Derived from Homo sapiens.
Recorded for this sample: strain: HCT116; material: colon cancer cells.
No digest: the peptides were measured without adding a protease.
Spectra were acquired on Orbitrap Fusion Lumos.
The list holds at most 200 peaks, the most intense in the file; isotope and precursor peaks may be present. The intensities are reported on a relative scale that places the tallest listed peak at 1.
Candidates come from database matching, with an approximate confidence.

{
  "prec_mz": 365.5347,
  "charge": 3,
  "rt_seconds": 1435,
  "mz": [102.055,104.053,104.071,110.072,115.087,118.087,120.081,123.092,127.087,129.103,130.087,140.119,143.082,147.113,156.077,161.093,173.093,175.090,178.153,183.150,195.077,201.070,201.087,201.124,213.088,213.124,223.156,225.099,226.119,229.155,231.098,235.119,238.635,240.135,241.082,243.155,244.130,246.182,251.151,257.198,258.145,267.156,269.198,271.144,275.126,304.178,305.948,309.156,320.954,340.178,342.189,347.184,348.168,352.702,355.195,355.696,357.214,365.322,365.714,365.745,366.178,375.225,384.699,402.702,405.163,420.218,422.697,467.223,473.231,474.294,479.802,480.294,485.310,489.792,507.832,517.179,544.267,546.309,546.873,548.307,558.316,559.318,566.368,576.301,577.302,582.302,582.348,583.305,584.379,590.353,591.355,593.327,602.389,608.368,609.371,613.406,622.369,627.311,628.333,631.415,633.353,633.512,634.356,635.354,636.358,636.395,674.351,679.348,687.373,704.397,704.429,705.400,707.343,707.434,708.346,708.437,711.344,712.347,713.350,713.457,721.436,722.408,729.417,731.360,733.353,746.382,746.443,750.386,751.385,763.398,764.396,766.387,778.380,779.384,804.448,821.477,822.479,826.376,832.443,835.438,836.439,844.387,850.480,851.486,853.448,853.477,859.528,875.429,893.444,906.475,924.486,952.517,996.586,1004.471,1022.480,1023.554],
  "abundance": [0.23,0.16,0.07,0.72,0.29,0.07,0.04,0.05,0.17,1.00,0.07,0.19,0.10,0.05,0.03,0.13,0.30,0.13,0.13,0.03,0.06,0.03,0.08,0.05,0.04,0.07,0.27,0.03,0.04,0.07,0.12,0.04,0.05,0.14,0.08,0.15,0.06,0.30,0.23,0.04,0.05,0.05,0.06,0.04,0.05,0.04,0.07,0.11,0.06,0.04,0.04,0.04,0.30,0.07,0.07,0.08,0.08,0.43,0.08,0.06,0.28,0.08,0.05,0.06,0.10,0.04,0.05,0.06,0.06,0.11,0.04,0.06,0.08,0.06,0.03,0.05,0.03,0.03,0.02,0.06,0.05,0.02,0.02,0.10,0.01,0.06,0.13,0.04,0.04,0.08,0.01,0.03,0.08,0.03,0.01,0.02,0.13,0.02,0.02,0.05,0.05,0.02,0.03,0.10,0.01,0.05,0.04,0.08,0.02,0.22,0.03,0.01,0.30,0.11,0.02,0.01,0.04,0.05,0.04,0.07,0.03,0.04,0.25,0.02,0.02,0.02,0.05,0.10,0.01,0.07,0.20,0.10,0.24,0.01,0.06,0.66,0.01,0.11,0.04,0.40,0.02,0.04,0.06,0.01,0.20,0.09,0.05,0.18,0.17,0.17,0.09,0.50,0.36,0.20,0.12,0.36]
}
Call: AAMNARPHKV
Estimated confidence: 99%
Error: +0.7 ppm
Intensity explained: 24%
Backbone bonds with an ion: 8 of 9
Neutral mass: 1093.582 Da
Identified fragments: H immonium = 110.072; y7 = 821.477; y8 = 952.517; y9 = 1023.554; b7-NH3²⁺ = 348.168; y2 = 246.182; a2 = 115.087; M immonium = 104.053; y6 = 707.434; b2 = 143.082; y1 = 118.087; y2-NH3 = 229.155; y7-NH3 = 804.448; MNAR internal = 473.231; y4 = 480.294; y5 = 636.395; NAR internal = 342.189; y7 M+1 = 822.479; y6 M+1 = 708.437